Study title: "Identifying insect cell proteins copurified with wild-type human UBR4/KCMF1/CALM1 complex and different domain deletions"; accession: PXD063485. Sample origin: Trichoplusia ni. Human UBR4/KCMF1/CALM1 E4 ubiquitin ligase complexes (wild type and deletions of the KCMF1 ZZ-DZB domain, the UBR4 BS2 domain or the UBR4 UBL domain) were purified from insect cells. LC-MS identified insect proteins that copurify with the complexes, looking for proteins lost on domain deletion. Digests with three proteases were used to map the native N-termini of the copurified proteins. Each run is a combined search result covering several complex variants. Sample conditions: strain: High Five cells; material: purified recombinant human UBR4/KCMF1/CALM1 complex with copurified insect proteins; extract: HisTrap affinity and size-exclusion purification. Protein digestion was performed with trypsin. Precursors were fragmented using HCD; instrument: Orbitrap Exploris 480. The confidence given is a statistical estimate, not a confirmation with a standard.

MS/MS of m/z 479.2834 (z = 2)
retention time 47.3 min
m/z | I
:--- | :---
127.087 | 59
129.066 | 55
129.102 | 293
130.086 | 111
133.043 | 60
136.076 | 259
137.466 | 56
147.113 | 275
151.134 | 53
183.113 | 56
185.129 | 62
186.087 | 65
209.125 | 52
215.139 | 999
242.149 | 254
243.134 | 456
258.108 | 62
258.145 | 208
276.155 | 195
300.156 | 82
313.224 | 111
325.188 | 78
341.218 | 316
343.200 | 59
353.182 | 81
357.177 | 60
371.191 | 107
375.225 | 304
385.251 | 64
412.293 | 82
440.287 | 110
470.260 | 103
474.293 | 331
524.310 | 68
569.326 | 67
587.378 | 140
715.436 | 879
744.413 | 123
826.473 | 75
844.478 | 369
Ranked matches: {"LEGAIVVEK": 0.99}
Mods: none | Elemental formula: C43H76N10O14 | Monoisotopic mass: 956.5542 Da | Precursor error: -2.1 ppm | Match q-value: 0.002 | Neutral mass: 956.552 Da
Fragment ions:
a2: 215.139
y7: 715.436
b2: 243.134
y8: 844.478
y4: 474.293
internal-GAIV: 341.218
y3: 375.225
y1-H2O: 129.102
y1: 147.113
internal-GAI: 242.149
y2-H2O: 258.145
y2: 276.155
y5: 587.378
y1-NH3: 130.086
b4: 371.191
b3: 300.156
b4-H2O: 353.182
y8-H2O: 826.473
internal-AI: 185.129
internal-EGA: 258.108
a4: 343.200
internal-GA: 129.066